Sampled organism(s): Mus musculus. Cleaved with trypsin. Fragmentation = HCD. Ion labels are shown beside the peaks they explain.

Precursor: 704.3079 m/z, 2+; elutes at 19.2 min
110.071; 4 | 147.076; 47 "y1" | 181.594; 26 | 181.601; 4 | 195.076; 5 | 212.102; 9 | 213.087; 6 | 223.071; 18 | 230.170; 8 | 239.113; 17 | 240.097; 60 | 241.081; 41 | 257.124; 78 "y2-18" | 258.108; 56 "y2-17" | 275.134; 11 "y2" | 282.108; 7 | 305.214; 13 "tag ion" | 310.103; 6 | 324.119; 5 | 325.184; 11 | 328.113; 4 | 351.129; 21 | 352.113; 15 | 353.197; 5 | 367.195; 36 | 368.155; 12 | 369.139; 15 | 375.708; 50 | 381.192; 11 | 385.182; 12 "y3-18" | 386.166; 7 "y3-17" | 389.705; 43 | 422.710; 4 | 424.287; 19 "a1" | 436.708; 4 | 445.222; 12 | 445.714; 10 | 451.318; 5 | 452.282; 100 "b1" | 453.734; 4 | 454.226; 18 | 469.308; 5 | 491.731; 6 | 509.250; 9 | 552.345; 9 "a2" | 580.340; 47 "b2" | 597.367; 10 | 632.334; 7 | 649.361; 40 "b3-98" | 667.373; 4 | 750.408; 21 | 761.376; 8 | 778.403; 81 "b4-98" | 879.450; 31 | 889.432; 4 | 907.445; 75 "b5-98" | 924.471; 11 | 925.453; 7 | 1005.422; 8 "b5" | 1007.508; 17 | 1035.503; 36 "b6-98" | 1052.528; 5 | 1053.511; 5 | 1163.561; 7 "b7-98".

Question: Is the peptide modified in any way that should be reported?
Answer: Yes (a TMTpro tag on the N-terminus and phosphorylation on S3).

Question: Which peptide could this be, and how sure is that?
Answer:
1. [TMTpro]-FQS[Phospho]EEQQQ (prob. 0.99)

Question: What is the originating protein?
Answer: Beta-casein (CSN2, P02666, Bos taurus), residues 48 to 55.

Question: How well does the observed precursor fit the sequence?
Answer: Error -1.9 ppm vs. calculated m/z 704.3093.

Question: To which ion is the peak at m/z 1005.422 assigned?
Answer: The peak at m/z 1005.422 is assigned to b5, which represents the first 5 residues (FQSEE), charge 1+.

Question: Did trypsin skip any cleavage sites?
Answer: None present.